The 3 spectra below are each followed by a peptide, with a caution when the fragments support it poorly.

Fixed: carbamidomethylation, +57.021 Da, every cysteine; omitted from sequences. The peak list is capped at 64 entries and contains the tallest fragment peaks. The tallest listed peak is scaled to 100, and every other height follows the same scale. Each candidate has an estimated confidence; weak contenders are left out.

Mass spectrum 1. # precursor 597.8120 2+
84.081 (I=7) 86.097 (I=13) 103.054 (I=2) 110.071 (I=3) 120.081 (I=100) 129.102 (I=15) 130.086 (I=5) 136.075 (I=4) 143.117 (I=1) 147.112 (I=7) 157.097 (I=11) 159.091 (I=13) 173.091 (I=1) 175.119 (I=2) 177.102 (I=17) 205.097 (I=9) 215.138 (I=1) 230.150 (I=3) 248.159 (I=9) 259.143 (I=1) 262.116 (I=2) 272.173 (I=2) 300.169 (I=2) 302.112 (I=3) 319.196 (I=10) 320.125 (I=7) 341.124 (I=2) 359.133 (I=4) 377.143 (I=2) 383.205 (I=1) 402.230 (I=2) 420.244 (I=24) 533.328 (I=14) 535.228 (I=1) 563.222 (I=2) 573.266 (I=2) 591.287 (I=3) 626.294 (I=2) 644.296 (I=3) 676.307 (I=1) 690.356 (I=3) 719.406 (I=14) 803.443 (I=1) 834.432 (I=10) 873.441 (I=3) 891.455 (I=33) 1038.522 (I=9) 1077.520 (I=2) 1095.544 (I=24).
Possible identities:
- VGFGDWLTATK: moderate, 75%
Marked peaks:
mz,ion
84.081,immonium K-NH3
86.097,immonium L/I
120.081,immonium F
129.102,a2
130.086,y1-NH3
147.112,y1
157.097,b2
159.091,immonium W
173.091,int TA
177.102,int GF-CO
205.097,int GF
215.138,int LT
230.150,y2-H2O
248.159,y2
262.116,int GFG
272.173,int WL-CO
300.169,int WL
302.112,int DW
319.196,y3
320.125,int FGD
359.133,int GDW
377.143,int GFGD
402.230,y4-H2O
420.244,y4
533.328,y5
719.406,y6
834.432,y7
873.441,y8-H2O
891.455,y8
1038.522,y9
1095.544,y10

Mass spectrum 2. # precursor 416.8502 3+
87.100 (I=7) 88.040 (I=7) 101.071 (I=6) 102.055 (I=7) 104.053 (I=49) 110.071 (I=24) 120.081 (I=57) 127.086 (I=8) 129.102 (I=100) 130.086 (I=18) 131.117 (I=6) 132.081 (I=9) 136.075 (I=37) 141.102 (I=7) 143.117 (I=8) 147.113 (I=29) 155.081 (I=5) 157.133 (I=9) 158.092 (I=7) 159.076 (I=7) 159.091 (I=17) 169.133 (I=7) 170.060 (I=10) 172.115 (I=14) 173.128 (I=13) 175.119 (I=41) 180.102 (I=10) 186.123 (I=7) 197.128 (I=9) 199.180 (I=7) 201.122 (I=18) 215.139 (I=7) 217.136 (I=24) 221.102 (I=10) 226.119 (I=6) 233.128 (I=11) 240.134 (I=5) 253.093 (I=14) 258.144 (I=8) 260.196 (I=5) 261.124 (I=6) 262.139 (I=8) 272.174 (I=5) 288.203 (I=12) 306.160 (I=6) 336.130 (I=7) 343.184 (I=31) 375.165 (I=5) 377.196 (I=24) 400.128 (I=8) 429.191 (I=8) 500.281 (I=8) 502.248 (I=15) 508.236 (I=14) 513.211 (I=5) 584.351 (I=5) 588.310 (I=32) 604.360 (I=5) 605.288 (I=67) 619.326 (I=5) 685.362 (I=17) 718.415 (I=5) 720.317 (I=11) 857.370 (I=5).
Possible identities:
- M(ox)IMHDPMAMR: moderate, 75%
- MIM(ox)HDPMAMR: very weak, 25%
Marked peaks under the best match:
mz,ion
88.040,immonium D
104.053,immonium M
110.071,immonium H
158.092,y1-NH3
175.119,y1
197.128,b2-CH4SO
233.128,a2
261.124,b2
306.160,y2
377.196,y3
429.191,y7++
508.236,y4
605.288,y5
720.317,y6
857.370,y7

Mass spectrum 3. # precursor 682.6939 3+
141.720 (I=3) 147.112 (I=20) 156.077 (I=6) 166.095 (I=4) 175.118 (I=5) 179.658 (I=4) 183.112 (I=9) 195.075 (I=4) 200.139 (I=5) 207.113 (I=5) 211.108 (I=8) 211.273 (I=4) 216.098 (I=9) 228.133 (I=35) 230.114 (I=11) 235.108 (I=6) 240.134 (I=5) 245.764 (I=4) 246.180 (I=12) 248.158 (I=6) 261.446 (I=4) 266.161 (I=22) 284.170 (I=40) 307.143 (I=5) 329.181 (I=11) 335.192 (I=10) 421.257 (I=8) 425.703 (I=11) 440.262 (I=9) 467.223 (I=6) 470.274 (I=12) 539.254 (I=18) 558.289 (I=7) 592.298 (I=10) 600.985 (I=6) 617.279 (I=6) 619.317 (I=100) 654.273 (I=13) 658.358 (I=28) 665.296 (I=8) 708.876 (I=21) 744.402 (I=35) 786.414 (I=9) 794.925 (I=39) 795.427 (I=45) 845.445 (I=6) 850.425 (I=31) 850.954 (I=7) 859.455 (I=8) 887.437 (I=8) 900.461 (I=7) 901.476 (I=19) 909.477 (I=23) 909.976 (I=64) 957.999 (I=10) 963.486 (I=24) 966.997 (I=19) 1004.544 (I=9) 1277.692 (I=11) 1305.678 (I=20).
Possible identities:
- INTQ(deam)TATPVRPPPSDSVHK: moderate, 75%
- INTQTATPVRPPPSDSVHK as its M+1 isotope: very weak, 20%
Marked peaks under the best match:
mz,ion
147.112,y1
200.139,a2
211.108,b2-NH3
216.098,int NT
228.133,b2
266.161,y2-H2O
284.170,y2
329.181,b3
470.274,y4
658.358,y12++
708.876,y13++
744.402,y14++
786.414,y15-NH3++
794.925,y15++
795.427,y15++ 13C
859.455,y16++
909.477,b9-H2O
909.976,y17++
957.999,y18-H2O++
963.486,y9
966.997,y18++
1277.692,b12

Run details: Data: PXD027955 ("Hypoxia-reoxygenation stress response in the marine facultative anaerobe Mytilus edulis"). The sample is from Mytilus edulis. Recorded for this sample: material: digestive gland mitochondria; extract: phosphoprotein enrichment; treatment: hypoxia-reoxygenation (10 min anoxia, 15 min reoxygenation). Protein cleavage by trypsin. The mass spectrometer used for acquisition was Q Exactive.